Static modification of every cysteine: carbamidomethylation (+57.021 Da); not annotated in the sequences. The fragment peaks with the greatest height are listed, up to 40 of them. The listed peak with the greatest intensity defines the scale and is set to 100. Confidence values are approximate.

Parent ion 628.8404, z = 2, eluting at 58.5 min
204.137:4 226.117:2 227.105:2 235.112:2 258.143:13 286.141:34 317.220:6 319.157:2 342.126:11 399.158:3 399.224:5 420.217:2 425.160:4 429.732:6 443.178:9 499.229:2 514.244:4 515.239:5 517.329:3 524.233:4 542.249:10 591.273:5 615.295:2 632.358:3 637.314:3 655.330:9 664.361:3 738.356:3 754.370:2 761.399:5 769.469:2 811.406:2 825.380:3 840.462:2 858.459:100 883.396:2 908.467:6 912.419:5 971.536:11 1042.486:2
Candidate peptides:
1) DGLLPEDTVLGK [99%]
Molecular formula: C55H93N13O20 | Precursor mass error: +0.2 ppm | Bond coverage: 7 of 11 | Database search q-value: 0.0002 | Measured neutral mass: 1255.666 Da | Order taken from the database: D1-L3, T8-V9, G11-K12
Assignments:
204.137 4 y2+
226.117 2 n/a
227.105 2 internal PE
235.112 2 n/a
258.143 13 a3+
286.141 34 b3+
317.220 6 y3+
319.157 2 n/a
342.126 11 n/a
399.158 3 n/a
399.224 5 b4+
420.217 2 n/a
425.160 4 n/a
429.732 6 y8++
443.178 9 internal PEDT
499.229 2 n/a
514.244 4 n/a
515.239 5 n/a
517.329 3 y5+
524.233 4 n/a
542.249 10 internal PEDTV
591.273 5 n/a
615.295 2 n/a
632.358 3 y6+
637.314 3 n/a
655.330 9 internal PEDTVL
664.361 3 n/a
738.356 3 n/a
754.370 2 n/a
761.399 5 y7+
769.469 2 n/a
811.406 2 n/a
825.380 3 n/a
840.462 2 y8-H2O+
858.459 100 y8+
883.396 2 n/a
908.467 6 n/a
912.419 5 n/a
971.536 11 y9+
1042.486 2 n/a

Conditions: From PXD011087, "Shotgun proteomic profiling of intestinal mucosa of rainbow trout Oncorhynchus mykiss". The biological material was derived from Oncorhynchus mykiss. Posterior intestinal mucosa scraped, pooled from 3 fish, lysed in urea/thiourea/CHAPS buffer, FASP digestion with trypsin/Lys-C, iRT peptides spiked; microflow C18 LC on TripleTOF 5600+, information-dependent acquisition (Top-40) for library, SWATH for quantification. Conditions of this sample: material: posterior intestinal mucosa; treatment: Yersinia ruckeri biotype 2 (A7959-11) bath exposure; time: 3 days post exposure; extract: FASP tryptic digest. Peptides were generated by digestion with trypsin. MS/MS acquired on TripleTOF 5600.